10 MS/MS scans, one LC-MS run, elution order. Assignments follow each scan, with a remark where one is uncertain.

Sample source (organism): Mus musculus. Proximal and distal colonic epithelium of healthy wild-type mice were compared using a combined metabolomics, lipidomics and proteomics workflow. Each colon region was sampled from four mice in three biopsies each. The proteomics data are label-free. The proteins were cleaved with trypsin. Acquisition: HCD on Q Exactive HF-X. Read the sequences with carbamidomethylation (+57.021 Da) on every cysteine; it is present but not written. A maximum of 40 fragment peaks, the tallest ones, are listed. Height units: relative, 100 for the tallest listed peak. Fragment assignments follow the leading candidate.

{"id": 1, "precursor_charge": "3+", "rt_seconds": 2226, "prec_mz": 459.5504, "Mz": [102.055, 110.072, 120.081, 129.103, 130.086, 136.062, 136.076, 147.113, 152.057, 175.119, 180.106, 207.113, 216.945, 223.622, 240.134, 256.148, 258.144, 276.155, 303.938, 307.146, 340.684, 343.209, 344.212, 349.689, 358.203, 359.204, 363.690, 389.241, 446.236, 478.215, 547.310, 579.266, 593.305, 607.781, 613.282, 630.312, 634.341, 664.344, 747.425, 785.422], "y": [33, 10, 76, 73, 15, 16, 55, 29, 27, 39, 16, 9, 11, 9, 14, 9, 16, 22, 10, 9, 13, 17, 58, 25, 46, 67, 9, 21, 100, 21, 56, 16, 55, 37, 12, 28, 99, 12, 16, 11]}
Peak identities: 102.055: imm E; 120.081: b2-H2O++; 129.103: y1-H2O; 130.086: y1-NH3; 147.113: y1; 240.134: b2-NH3; 478.215: y4; 630.312: y6-H2O
Candidate: QKMPEDGLSEDK
Probability: 55%
Other possibilities: QKMPEDGLSDEK 5%
These differ by one swap of neighbours.
Measured neutral mass: 1375.629 Da
Probable co-eluting peptide: KKDEELSSALEK/3 at m/z 459.58, with 276.155: y2; 389.241: y3; 547.310: y5; 634.341: y6; 747.425: y7

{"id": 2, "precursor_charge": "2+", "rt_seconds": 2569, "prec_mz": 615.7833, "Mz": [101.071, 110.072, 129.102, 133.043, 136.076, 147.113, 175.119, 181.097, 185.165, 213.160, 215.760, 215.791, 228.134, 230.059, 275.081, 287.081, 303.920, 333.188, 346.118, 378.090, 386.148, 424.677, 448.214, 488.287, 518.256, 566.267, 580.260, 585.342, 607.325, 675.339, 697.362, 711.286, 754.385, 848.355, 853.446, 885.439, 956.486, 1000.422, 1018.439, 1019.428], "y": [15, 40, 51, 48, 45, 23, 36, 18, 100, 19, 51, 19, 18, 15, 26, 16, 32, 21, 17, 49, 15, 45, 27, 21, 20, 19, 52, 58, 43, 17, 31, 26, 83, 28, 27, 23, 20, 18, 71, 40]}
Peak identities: 129.102: y1-H2O; 133.043: a1; 147.113: y1; 275.081: b2; 346.118: b3; 488.287: y4; 585.342: y5; 885.439: y8; 956.486: y9
Candidate: CNADANPPPFK
Probability: 99%
Other possibilities: none
Intensity explained: 21% | Bonds covered: 5 of 10 | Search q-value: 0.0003 | Measured neutral mass: 1229.552 Da

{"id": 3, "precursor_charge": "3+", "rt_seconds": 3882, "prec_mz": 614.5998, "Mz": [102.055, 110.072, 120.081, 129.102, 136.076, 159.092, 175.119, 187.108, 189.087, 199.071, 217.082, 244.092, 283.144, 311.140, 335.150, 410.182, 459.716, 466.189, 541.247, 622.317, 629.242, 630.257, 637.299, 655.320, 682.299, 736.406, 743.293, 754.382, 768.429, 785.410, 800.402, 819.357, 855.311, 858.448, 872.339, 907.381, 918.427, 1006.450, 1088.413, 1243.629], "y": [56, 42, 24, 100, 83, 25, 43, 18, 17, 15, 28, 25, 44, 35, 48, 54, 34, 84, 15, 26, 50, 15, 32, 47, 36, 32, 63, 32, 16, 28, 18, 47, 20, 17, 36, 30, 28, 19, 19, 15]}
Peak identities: 102.055: imm E; 120.081: imm F; 136.076: imm Y; 175.119: y1; 187.108: internal-VS; 189.087: internal-SE-CO; 199.071: internal-SE-H2O; 217.082: internal-SE; 244.092: internal-EN; 335.150: y2; 466.189: y3; 541.247: b9-H2O++; 629.242: y4; 637.299: b5-H2O; 655.320: b5; 743.293: y5; 754.382: b6; 855.311: y6-NH3; 872.339: y6; 1088.413: y8
Candidate: KFDYTVSEENYMCR
Probability: 99%
Other possibilities: none
Intensity explained: 53% | Bonds covered: 8 of 13 | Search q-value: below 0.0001 | Measured neutral mass: 1840.778 Da
Probable co-eluting peptide: FYVHNDMFR/2 at m/z 614.78, with 311.140: b2; 682.299: y5; 819.357: y6; 907.381: b7; 918.427: y7

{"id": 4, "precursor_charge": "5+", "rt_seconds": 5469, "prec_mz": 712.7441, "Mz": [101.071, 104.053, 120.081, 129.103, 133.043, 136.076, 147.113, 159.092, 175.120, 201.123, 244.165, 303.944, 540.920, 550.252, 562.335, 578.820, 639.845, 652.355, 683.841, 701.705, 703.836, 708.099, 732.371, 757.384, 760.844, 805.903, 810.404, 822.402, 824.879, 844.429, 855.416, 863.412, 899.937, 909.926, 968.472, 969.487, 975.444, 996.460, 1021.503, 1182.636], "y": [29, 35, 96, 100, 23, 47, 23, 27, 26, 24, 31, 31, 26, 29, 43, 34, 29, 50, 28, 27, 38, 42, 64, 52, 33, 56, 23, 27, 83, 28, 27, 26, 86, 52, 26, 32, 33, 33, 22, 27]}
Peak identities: 101.071: imm Q; 104.053: imm M; 120.081: imm F; 133.043: imm C(cam); 159.092: imm W; 175.120: y1; 550.252: b14+++; 578.820: y10++; 652.355: y11++; 732.371: y12++; 757.384: y6; 760.844: b13++; 805.903: y13++; 824.879: b14++; 899.937: y15++; 909.926: b16++; 975.444: b17++
Candidate: KEGSSHNWQHITDQIGMFCFTGLKPEQVER
Probability: 90%
Other possibilities: none
Intensity explained: 52% | Bonds covered: 10 of 29 | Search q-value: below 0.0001 | Measured neutral mass: 3558.684 Da

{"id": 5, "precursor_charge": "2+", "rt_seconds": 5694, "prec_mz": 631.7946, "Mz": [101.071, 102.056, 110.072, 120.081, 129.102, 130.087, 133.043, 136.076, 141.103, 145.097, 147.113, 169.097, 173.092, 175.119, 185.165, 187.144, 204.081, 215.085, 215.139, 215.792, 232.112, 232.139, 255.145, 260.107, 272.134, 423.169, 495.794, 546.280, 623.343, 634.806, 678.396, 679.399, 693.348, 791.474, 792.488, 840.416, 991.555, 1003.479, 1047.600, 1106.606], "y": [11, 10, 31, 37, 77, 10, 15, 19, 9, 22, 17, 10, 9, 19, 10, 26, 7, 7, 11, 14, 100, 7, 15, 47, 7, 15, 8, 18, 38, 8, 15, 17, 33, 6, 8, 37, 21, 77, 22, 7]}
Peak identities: 101.071: imm Q; 120.081: imm F; 133.043: a1; 136.076: imm Y; 175.119: y1; 232.112: a2; 232.139: y2; 260.107: b2; 423.169: b3; 546.280: y4; 693.348: y5; 840.416: y6; 1003.479: y7
Candidate: CVYFFWQGR
Probability: 99%
Other possibilities: none
Intensity explained: 50% | Bonds covered: 6 of 8 | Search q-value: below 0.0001 | Measured neutral mass: 1261.575 Da

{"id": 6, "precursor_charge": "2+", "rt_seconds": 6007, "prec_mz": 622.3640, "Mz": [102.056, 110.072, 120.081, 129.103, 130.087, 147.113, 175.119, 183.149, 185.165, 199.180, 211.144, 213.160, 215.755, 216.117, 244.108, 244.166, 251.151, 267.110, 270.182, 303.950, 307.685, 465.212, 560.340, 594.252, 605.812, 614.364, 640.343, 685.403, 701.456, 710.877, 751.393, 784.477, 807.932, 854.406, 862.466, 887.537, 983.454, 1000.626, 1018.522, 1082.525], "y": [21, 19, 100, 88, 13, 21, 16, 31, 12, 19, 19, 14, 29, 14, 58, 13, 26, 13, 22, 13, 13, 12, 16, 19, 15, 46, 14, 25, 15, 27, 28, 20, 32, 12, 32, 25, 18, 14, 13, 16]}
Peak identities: 102.056: imm E; 129.103: y1-H2O; 130.087: y1-NH3; 147.113: y1; 244.108: b2; 701.456: y6; 887.537: y7; 1000.626: y8
Candidate: GWLWAEILKK
Probability: 90%
Other possibilities: none
Intensity explained: 26% | Bonds covered: 4 of 9 | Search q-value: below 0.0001 | Measured neutral mass: 1242.713 Da

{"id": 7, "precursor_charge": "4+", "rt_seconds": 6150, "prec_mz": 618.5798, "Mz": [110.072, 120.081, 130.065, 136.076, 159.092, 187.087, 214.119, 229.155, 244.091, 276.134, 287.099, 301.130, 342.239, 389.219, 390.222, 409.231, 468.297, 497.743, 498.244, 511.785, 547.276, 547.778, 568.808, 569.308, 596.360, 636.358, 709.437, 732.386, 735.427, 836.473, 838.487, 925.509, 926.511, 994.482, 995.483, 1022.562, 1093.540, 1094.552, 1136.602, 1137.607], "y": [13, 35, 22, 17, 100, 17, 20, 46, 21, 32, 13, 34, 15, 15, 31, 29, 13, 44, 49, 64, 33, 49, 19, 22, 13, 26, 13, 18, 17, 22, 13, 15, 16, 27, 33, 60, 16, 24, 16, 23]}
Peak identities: 110.072: imm H; 136.076: imm Y; 159.092: imm W; 301.130: b3; 409.231: y3; 511.785: y8++; 636.358: y5; 735.427: y6; 836.473: y7; 1022.562: y8
Candidate: GGWVYVLHPTPELWTVNLPHR
Probability: 90%
Other possibilities: none
Intensity explained: 35% | Bonds covered: 6 of 20 | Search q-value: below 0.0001 | Measured neutral mass: 2470.290 Da
Probable co-eluting peptide: KGHFYVFDVLDQDGNIVNPSEIQAHLK/5 at m/z 617.52, with 468.297: y4; 709.437: y6; 732.386: b6; 925.509: y8; 994.482: b8; 1136.602: y10

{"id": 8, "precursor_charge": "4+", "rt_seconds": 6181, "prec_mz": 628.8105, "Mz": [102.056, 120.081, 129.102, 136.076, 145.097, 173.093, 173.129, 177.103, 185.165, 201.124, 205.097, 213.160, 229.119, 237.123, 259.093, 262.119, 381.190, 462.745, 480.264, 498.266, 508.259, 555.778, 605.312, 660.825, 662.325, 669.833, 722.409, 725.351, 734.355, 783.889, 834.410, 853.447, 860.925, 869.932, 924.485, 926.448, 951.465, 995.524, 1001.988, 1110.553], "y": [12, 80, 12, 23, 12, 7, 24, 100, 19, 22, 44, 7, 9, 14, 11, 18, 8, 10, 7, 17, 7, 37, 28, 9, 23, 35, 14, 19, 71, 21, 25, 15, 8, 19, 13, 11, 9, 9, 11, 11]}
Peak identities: 102.056: a1; 129.102: y1-H2O; 259.093: b2
Candidate: EEVAQNVISMGNHVVQM[+15.9949]EGTPVK
Probability: 50%
Other possibilities: EEVAQNVISM[+15.9949]GNHVVQMEGTPVK 10%
The peaks do not settle the modification site.
Measured neutral mass: 2511.213 Da
Probable co-eluting peptide: GFGFVTYATVEEVDAAMNARPHK/4 at m/z 628.31, with 205.097: b2; 262.119: b3; 508.259: b5; 722.409: y6; 853.447: y7; 924.485: y8; 995.524: y9; 1110.553: y10

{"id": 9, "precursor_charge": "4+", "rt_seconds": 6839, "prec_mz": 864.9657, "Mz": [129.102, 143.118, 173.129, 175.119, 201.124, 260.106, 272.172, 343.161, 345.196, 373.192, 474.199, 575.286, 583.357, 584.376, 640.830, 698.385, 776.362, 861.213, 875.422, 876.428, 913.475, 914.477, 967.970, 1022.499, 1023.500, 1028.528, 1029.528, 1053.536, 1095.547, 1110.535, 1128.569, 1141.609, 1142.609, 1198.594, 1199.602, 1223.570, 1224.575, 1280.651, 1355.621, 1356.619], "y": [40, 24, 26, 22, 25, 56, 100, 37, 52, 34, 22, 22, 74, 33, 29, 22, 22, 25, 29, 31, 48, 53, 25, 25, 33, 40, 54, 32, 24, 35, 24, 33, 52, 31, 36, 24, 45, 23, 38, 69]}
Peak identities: 129.102: y1-H2O; 173.129: a2; 201.124: b2; 1028.528: b28+++; 1029.528: y18-H2O++; 1095.547: y19++; 1199.602: y10-NH3; 1280.651: y22++
Candidate: SLVGKDVVVELKNDLSICGTLHSVDQYLNIK
Probability: 60%
Other possibilities: none
Measured neutral mass: 3455.834 Da

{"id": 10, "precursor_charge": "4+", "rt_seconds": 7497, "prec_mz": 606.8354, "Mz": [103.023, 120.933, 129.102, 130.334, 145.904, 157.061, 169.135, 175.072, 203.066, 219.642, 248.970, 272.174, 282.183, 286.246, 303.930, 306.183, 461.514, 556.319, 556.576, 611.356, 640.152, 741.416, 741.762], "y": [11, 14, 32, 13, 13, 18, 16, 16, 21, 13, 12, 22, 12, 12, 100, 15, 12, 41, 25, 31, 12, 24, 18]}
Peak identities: 175.072: a2; 203.066: b2; 272.174: y2; 306.183: y5++; 556.319: y20++++; 611.356: y5; 741.416: y20+++
Candidate: SDPVEEAIKFAQTVIGKPIEPR
Probability: 60%
Other possibilities: none
Measured neutral mass: 2423.312 Da